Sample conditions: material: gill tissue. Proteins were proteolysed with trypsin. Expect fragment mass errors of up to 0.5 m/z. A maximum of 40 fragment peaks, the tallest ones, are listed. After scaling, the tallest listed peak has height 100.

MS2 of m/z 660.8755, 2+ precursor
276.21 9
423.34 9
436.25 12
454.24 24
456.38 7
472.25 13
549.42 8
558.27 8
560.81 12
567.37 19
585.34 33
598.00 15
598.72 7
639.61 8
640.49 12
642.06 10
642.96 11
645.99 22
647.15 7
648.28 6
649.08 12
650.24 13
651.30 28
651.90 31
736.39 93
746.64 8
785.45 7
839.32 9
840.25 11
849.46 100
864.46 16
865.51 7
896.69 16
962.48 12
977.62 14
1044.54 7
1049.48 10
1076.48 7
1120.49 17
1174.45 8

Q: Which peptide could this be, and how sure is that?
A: SIASILPTDIYK
Confidence in the match: 99%
Alternatives: -

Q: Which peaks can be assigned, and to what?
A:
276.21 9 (none)
423.34 9 (y3)
436.25 12 (none)
454.24 24 (b5-18)
456.38 7 (none)
472.25 13 (b5)
549.42 8 (none)
558.27 8 (none)
560.81 12 (y10^2+)
567.37 19 (b6-18)
585.34 33 (b6)
598.00 15 (none)
598.72 7 (none)
639.61 8 (none)
640.49 12 (none)
642.06 10 (none)
642.96 11 (none)
645.99 22 (none)
647.15 7 (none)
648.28 6 (none)
649.08 12 (none)
650.24 13 (none)
651.30 28 (none)
651.90 31 (parent-18^2+)
736.39 93 (y6)
746.64 8 (none)
785.45 7 (none)
839.32 9 (none)
840.25 11 (none)
849.46 100 (y7)
864.46 16 (none)
865.51 7 (none)
896.69 16 (none)
962.48 12 (y8)
977.62 14 (none)
1044.54 7 (none)
1049.48 10 (y9)
1076.48 7 (none)
1120.49 17 (y10)
1174.45 8 (none)

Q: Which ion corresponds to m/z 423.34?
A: Ion y3 is the peak at m/z 423.34: the last 3 residues (IYK), charge 1+.